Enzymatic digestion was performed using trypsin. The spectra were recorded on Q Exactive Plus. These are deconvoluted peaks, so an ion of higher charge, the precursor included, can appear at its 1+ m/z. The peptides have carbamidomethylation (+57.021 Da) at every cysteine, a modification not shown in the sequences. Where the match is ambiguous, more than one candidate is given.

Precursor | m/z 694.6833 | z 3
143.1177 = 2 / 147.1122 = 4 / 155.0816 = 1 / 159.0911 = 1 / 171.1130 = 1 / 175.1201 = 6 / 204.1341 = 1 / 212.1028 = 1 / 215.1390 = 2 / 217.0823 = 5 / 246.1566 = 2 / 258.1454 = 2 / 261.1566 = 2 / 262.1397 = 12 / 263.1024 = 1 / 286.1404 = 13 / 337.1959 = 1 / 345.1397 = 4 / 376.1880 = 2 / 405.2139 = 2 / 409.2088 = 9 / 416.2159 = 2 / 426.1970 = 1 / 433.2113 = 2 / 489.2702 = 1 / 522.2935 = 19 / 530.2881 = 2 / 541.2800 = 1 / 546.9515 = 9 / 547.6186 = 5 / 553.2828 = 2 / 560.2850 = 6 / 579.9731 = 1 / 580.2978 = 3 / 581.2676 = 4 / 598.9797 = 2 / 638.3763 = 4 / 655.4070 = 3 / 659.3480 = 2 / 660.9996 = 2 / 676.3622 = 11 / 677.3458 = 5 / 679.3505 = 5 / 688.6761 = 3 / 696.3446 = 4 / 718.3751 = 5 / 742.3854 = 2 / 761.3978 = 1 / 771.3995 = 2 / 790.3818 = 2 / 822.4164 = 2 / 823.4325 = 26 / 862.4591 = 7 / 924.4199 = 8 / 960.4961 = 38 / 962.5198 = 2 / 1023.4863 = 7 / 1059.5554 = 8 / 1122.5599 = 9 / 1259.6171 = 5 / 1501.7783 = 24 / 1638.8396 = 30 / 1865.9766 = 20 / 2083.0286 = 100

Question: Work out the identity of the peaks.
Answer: 143.1177 -> internal-AV-28; 171.1130 -> internal-AV; 175.1201 -> y1; 217.0823 -> b2; 345.1397 -> b4; 426.1970 -> b5-18; 530.2881 -> y9^2; 581.2676 -> b6; 598.9797 -> y17^3; 659.3480 -> y6-17; 660.9996 -> y19^3; 676.3622 -> y6; 688.6761 -> precursor-18^3; 742.3854 -> y14-18^2; 823.4325 -> y7; 924.4199 -> b10; 960.4961 -> y8; 1023.4863 -> b11; 1059.5554 -> y9; 1122.5599 -> b12; 1259.6171 -> b13; 1501.7783 -> y14; 1638.8396 -> y15; 1865.9766 -> y18

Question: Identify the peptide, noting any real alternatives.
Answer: TDAGVHGTGQVVHFETTAVR (0.99)